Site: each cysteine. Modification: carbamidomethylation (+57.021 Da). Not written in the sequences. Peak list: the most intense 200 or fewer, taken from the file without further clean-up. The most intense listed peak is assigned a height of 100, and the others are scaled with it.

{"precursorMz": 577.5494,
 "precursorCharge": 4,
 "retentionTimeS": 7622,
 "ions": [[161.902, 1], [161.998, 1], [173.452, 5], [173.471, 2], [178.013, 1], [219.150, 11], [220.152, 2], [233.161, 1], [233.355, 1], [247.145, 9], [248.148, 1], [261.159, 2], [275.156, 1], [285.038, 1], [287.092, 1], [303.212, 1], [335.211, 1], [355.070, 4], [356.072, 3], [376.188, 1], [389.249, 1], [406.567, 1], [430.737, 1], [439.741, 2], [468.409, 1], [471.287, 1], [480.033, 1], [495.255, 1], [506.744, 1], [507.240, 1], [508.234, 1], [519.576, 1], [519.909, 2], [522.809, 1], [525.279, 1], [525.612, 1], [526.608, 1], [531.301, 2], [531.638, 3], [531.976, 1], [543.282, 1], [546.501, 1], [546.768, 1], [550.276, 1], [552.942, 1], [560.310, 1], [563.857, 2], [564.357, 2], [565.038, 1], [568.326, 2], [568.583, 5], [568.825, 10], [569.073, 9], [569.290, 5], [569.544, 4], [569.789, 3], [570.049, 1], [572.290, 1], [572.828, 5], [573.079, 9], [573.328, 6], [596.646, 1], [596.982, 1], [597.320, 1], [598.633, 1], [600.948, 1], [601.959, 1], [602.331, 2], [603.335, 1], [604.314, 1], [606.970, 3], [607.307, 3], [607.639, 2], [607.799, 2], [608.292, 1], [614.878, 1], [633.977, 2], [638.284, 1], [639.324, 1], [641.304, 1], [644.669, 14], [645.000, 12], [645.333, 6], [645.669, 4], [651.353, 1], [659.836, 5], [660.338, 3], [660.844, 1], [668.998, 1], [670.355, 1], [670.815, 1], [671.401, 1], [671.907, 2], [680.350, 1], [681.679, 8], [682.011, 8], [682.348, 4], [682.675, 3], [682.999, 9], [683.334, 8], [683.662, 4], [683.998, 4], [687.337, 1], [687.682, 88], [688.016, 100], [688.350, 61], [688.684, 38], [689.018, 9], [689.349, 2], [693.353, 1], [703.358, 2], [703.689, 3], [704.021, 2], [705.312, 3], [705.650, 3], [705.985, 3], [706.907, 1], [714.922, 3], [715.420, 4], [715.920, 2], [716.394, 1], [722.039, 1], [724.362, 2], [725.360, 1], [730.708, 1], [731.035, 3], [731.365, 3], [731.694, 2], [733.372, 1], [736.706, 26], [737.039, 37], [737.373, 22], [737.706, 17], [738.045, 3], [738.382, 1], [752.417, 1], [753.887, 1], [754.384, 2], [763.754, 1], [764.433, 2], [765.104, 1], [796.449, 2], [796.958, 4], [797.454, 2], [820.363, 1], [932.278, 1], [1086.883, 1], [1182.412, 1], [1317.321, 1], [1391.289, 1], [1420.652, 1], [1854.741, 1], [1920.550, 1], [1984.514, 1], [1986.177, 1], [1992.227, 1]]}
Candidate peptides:
1. VFEIRNTEDLTEEWLREK | 99%
Monoisotopic mass: 2306.1543 Da | Share of listed intensity explained: 63% | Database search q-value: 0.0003 | Protein: Glia maturation factor beta (Gmfb, Q9CQI3) | Organism: Mus musculus
Peak labels: 219.150 a2 | 220.152 a2+i | 247.145 b2 | 248.148 b2+i | 376.188 b3 | 430.737 b7^2 | 495.255 b8^2 | 606.970 y14^3 | 607.307 y14^3+i | 607.639 y14^3+2i | 644.669 y15^3 | 645.000 y15^3+i | 645.333 y15^3+2i | 645.669 y15^3+3i | 659.836 b11^2 | 660.338 b11^2+i | 660.844 b11^2+2i | 687.682 y16^3 | 688.016 y16^3+i | 688.350 y16^3+2i | 688.684 y16^3+3i | 724.362 b12^2 | 736.706 y17^3 | 737.039 y17^3+i | 737.373 y17^3+2i | 737.706 y17^3+3i

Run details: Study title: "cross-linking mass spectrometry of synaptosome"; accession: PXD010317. Origin (species): Mus musculus. Sample details: run type: fraction series; strain: C57BL/6; material: cerebellum; extract: synaptosome fraction; treatment: DSSO cross-linking; fraction: SCX fraction 19. The enzyme used for digestion was trypsin. Instrument used: LTQ Orbitrap Elite. Fragmentation used: CID.